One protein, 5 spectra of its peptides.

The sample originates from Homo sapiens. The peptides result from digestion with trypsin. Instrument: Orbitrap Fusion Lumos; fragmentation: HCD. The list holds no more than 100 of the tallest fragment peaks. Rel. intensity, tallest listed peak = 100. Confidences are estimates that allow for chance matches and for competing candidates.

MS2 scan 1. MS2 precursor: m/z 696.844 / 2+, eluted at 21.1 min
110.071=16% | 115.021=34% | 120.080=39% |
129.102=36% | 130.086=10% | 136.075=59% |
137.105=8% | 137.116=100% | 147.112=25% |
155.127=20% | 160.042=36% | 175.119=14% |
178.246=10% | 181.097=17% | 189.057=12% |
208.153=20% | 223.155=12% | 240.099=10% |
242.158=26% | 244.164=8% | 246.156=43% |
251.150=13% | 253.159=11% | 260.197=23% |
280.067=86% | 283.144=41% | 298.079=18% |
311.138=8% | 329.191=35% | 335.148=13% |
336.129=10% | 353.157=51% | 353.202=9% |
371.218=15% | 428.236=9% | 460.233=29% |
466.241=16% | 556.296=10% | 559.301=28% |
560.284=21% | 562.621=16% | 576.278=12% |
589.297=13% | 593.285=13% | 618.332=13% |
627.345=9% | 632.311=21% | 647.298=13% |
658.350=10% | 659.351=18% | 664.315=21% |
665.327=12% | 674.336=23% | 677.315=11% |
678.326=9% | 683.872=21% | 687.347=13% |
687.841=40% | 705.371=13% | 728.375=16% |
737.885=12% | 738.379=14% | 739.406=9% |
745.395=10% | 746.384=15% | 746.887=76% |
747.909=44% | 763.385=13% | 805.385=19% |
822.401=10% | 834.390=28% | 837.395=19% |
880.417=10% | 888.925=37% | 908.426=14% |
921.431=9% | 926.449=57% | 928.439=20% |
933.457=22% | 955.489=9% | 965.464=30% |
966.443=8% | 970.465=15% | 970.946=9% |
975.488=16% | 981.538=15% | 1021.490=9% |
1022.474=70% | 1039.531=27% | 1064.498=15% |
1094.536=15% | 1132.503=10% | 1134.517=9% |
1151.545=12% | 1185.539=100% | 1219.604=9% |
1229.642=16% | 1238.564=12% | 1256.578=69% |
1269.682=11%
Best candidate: K[Label:13C(6)15N(2)]AYGGAYDVMSSK[Label:13C(6)15N(2)], 99%
Identified fragments: 155.127 y1, 242.158 y2, 329.191 y3, 460.233 y4, 559.301 y5, 674.336 y6, 837.395 y7, 908.426 y8, 965.464 y9, 1022.474 y10, 1185.539 y11, 1256.578 y12, 208.153 b2, 371.218 b3, 428.236 b4, 556.296 b6, 834.390 b8, 933.457 b9, 1064.498 b10, 1151.545 b11, 576.278 b11 2+, 1238.564 b12, 137.116 y1-H2O, 353.202 b3-H2O, 1134.517 b11-NH3, 687.841 precursor-H2O 2+, 136.075 Y immonium

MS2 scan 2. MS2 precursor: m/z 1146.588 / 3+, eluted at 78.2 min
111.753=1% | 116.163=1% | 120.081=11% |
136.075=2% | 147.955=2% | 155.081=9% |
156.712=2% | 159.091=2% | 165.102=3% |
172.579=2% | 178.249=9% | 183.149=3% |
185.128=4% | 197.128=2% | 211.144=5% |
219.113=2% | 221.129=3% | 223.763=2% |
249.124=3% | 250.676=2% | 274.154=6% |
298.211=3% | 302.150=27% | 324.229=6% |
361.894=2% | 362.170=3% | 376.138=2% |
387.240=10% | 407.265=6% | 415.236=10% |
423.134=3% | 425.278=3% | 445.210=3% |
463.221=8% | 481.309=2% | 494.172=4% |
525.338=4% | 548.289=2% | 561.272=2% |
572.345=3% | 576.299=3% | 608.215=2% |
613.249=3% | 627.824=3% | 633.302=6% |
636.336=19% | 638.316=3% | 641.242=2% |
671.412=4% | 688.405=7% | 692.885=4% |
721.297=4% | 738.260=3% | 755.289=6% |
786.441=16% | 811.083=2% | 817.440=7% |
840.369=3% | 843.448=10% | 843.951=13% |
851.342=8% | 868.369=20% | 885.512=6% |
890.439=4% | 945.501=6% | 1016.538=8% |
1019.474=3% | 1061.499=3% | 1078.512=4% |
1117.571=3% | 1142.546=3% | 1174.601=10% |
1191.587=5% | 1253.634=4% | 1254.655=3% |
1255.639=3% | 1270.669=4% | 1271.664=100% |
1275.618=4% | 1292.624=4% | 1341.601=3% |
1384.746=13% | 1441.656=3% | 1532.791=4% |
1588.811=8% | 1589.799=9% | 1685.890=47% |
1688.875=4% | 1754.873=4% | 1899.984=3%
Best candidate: FC[Carbamidomethyl]DAFNIPLITFVDVPGFLPGTAQEYGGIIR[Label:13C(6)15N(4)], 99%
Identified fragments: 185.128 y1, 298.211 y2, 525.338 y5, 688.405 y6, 817.440 y7, 945.501 y8, 1016.538 y9, 1117.571 y10, 1174.601 y11, 1271.664 y12, 636.336 y12 2+, 1384.746 y13, 692.885 y13 2+, 1588.811 y15, 1685.890 y16, 843.448 y16 2+, 1899.984 y18, 423.134 b3, 494.172 b4, 641.242 b5, 755.289 b6, 868.369 b7, 1078.512 b9, 1191.587 b10, 1292.624 b11, 1253.634 y12-H2O, 1254.655 y12-NH3, 627.824 y12-NH3 2+, 738.260 b6-NH3, 851.342 b7-NH3, 1275.618 b11-NH3, 840.369 a7, 155.081 internal PG, 183.149 internal IP-CO, 197.128 internal VP, 211.144 internal IP, 219.113 internal AF, 221.129 internal TF-CO, 249.124 internal TF, 302.150 internal PGF, 324.229 internal IPL, 362.170 internal FVD, 415.236 internal PGFL, 425.278 internal PLIT, 463.221 internal TFVD, 572.345 internal PLITF, 671.412 internal PLITFV, 120.081 F immonium, 136.075 Y immonium, 843.951 y16 2+ M+1

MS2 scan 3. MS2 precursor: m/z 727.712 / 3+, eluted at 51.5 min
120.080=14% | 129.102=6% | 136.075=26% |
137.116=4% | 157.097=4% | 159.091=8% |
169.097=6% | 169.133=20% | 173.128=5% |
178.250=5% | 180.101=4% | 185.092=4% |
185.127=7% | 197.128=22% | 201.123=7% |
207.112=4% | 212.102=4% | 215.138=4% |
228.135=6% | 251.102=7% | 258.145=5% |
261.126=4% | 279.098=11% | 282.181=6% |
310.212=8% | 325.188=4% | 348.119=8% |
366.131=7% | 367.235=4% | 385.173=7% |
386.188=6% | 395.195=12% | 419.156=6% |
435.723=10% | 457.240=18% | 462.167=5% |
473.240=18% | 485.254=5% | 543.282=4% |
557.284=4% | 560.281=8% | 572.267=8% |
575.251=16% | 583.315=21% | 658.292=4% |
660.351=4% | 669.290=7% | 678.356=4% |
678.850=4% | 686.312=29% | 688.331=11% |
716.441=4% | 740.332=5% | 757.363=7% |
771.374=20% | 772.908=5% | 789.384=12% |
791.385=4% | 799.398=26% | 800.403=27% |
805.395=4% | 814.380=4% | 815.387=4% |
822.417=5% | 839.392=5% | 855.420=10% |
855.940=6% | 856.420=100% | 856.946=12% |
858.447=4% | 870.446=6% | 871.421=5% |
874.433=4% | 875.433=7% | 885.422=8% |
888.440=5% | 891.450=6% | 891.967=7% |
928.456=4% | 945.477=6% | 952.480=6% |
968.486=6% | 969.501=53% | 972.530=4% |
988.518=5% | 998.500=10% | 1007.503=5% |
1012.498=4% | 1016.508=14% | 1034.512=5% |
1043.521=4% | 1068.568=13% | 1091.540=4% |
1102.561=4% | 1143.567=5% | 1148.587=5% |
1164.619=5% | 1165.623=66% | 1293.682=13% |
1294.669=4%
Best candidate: IM[Oxidation]DQAITVGAPVIGLNDSGGAR[Label:13C(6)15N(4)], 99%
Identified fragments: 185.127 y1, 157.097 y3 2+, 457.240 y5, 572.267 y6, 686.312 y7, 799.398 y8, 856.420 y9, 969.501 y10, 485.254 y10 2+, 1068.568 y11, 1165.623 y12, 583.315 y12 2+, 1293.682 y14, 1034.512 y21 2+, 261.126 b2, 575.251 b5, 688.331 b6, 789.384 b7, 945.477 b9, 1016.508 b10, 669.290 y7-NH3, 839.392 y9-NH3, 952.480 y10-NH3, 1148.587 y12-NH3, 197.128 b2-CH4SO, 771.374 b7-H2O, 870.446 b8-H2O, 871.421 b8-NH3, 928.456 b9-NH3, 998.500 b10-H2O, 988.518 a10, 169.097 internal AP, 173.128 internal TV-CO, 201.123 internal TV, 215.138 internal IT, 228.135 internal LN, 258.145 internal TVG, 310.212 internal PVI, 325.188 internal VGAP, 367.235 internal PVIG, 462.167 internal M[Oxidation]DQA, 800.403 y8 M+1

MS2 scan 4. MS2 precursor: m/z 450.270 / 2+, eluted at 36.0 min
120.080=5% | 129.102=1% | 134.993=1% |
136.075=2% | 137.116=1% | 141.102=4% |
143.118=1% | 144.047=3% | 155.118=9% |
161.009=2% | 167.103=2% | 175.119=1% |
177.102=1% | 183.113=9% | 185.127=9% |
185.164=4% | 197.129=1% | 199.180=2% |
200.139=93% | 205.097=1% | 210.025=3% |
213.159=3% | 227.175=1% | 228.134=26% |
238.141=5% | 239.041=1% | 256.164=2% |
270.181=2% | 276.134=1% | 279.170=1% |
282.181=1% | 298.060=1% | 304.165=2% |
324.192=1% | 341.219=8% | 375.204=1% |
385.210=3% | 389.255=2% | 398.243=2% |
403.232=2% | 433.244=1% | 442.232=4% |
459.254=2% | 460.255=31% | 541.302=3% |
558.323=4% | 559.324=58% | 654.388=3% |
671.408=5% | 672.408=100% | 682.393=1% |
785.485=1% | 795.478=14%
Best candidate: NIIVGFAR[Label:13C(6)15N(4)], 99%
Identified fragments: 185.127 y1, 256.164 y2, 403.232 y3, 460.255 y4, 559.324 y5, 672.408 y6, 785.485 y7, 228.134 b2, 341.219 b3, 324.192 b3-NH3, 200.139 a2, 177.102 internal GF-CO, 185.164 internal IV-CO, 199.180 internal II-CO, 205.097 internal GF, 213.159 internal IV, 227.175 internal II, 270.181 internal IVG, 276.134 internal GFA, 304.165 internal VGF, 375.204 internal VGFA, 120.080 F immonium

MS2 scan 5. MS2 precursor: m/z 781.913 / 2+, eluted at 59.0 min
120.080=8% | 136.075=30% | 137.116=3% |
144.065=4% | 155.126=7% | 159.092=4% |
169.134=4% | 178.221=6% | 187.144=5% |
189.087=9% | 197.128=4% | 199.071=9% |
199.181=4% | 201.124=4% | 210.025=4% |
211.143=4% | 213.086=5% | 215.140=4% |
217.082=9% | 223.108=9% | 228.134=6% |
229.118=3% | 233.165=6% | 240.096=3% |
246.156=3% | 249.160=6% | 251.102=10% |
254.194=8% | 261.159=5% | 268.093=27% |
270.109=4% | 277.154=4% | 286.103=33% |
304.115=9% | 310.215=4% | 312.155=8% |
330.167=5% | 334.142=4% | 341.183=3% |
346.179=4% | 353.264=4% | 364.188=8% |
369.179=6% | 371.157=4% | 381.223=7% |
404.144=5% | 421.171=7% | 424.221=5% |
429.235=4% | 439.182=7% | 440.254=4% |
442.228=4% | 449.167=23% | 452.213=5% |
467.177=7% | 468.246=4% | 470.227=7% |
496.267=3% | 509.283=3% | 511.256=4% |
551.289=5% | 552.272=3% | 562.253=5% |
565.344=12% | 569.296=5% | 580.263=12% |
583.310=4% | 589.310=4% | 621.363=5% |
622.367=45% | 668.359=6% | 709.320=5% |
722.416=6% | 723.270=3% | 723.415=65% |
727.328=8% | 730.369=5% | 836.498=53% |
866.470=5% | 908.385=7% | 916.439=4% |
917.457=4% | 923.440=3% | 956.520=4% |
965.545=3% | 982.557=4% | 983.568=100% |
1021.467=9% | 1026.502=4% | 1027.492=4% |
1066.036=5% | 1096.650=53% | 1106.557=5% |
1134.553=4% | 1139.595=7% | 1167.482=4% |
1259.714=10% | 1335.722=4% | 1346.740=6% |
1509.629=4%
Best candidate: DTSYLFITGPDVVK[Label:13C(6)15N(2)], 99%
Identified fragments: 155.126 y1, 254.194 y2, 353.264 y3, 565.344 y5, 622.367 y6, 723.415 y7, 836.498 y8, 983.568 y9, 1096.650 y10, 1259.714 y11, 1346.740 y12, 217.082 b2, 304.115 b3, 467.177 b4, 580.263 b5, 727.328 b6, 137.116 y1-H2O, 965.545 y9-H2O, 621.363 y11-H2O 2+, 199.071 b2-H2O, 286.103 b3-H2O, 449.167 b4-H2O, 562.253 b5-H2O, 709.320 b6-H2O, 923.440 b8-H2O, 189.087 a2, 439.182 a4, 187.144 internal IT-CO, 197.128 internal IT-H2O, 213.086 internal PD, 215.140 internal IT, 223.108 internal SY-CO, 233.165 internal LF-CO, 249.160 internal YL-CO, 251.102 internal SY, 261.159 internal LF, 270.109 internal GPD, 277.154 internal YL, 312.155 internal PDV, 346.179 internal SYL-H2O, 364.188 internal SYL, 369.179 internal GPDV, 371.157 internal TGPD, 424.221 internal YLF, 511.256 internal SYLF, 120.080 F immonium, 136.075 Y immonium

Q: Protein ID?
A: Propionyl-CoA carboxylase beta chain, mitochondrial (PCCB, P05166).

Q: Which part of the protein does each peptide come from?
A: IMDQAITVGAPVIGLNDSGGAR (144-165), DTSYLFITGPDVVK (219-232), NIIVGFAR (339-346), FCDAFNIPLITFVDVPGFLPGTAQEYGGIIR (380-410), KAYGGAYDVMSSK (433-445).

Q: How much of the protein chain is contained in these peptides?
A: 88 of 539 residues (16%).